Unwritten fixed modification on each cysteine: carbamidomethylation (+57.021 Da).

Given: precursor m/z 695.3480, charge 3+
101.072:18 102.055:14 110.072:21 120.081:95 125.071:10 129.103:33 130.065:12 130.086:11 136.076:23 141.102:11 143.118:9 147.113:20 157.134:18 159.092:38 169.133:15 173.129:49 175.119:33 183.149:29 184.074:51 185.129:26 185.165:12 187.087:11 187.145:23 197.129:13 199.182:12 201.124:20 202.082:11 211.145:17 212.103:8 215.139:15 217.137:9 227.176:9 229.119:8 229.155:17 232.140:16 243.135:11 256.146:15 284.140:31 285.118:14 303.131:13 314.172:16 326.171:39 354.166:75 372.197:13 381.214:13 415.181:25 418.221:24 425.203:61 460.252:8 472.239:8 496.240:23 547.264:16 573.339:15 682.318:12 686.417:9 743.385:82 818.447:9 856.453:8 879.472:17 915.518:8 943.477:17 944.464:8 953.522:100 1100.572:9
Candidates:
1) [-17.0265]-QEIAAWSNTFPLPVEGWR (99%)
Elemental formula: C98H138N24O27; Intensity explained: 61%; Bonds covered: 9 of 17; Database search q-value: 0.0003; Neutral mass: 2083.022 Da
Ions assigned:
175.119 y1
418.221 y3
547.264 y4
743.385 y6
372.197 y6^2+
953.522 y8
354.166 b3
425.203 b4
496.240 b5
682.318 b6
326.171 a3
157.134 internal IA-28
169.133 internal PV-28
183.149 internal PL-28
185.129 internal IA
197.129 internal PV
201.124 internal VE-28
202.082 internal SN
211.145 internal PL
215.139 internal EI-28
229.119 internal VE
243.135 internal EI
285.118 internal SNT-18
303.131 internal SNT
314.172 internal EIA
101.072 Imm-Q
102.055 Imm-E
120.081 Imm-F
159.092 Imm-W

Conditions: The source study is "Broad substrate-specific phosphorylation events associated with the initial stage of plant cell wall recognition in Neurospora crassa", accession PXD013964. Sample source (organism): Neurospora crassa. Experimental condition: strain: FGSC 2489; genotype: wild type; medium: Vogel's salts, pre-grown on 2% sucrose; treatment: D-galacturonic acid + L-rhamnose; dose: 1 mM each; time: 2 minute. The proteins underwent trypsin digestion. What were the spectra measured on? Q Exactive.